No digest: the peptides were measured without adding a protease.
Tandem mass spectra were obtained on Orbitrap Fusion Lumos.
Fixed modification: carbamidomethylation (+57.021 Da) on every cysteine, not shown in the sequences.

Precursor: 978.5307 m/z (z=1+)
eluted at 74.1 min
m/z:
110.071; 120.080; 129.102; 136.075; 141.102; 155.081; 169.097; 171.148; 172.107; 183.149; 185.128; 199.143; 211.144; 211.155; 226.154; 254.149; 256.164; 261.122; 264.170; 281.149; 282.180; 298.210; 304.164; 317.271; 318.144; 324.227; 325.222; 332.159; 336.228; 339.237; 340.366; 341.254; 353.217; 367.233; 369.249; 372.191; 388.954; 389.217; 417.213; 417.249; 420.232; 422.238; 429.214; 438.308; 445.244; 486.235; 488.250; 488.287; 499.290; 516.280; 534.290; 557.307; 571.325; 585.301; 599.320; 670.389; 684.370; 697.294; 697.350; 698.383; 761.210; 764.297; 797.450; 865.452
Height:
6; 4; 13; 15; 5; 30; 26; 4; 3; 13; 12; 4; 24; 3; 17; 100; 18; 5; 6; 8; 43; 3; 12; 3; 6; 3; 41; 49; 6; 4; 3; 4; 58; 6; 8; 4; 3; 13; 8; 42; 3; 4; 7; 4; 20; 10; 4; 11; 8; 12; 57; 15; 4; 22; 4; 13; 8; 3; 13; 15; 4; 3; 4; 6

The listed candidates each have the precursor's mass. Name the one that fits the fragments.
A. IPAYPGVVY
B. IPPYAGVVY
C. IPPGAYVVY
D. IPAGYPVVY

Which one? A, IPAYPGVVY. Ion types: b and y; matched: 10 for A, 6 for B, 6 for C and 8 for D.

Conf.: very high, 99%
Fragment ions:
* 136.075 = imm Y
* 183.149 = a2
* 211.144 = b2
* 254.149 = internal PGV
* 256.164 = internal GVV
* 281.149 = y2
* 282.180 = b3
* 318.144 = internal YPG
* 332.159 = internal PAY
* 353.217 = internal PGVV
* 417.213 = internal YPGV
* 417.249 = a4
* 429.214 = internal PAYP
* 445.244 = b4
* 486.235 = internal PAYPG
* 534.290 = y5
* 571.325 = a6
* 585.301 = internal PAYPGV
* 599.320 = b6
* 670.389 = a7
* 697.350 = y6
* 698.383 = b7
* 797.450 = b8
* 865.452 = y8